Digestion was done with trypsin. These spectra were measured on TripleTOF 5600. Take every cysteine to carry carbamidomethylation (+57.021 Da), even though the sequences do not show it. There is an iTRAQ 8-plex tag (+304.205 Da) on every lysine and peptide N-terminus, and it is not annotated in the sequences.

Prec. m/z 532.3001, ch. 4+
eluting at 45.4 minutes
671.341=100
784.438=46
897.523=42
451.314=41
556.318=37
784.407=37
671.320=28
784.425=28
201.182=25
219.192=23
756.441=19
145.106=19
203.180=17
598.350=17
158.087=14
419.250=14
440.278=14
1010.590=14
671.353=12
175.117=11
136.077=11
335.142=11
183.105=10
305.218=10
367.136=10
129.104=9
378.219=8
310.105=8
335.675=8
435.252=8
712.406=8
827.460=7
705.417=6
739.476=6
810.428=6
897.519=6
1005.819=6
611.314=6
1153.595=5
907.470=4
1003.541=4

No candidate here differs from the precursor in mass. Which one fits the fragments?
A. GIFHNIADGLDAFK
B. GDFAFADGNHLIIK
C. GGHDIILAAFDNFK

Choice C, GGHDIILAAFDNFK. In terms of matched b and y ions, the counts are 3 for A, 1 for B and 8 for C.

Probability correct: 99%
Explained peaks: 671.341 b4 | 451.314 y1 | 556.318 b3 | 784.425 b5 | 419.250 b2 | 1010.590 b7 | 827.460 y4 | 810.428 y4-NH3 | 897.519 b6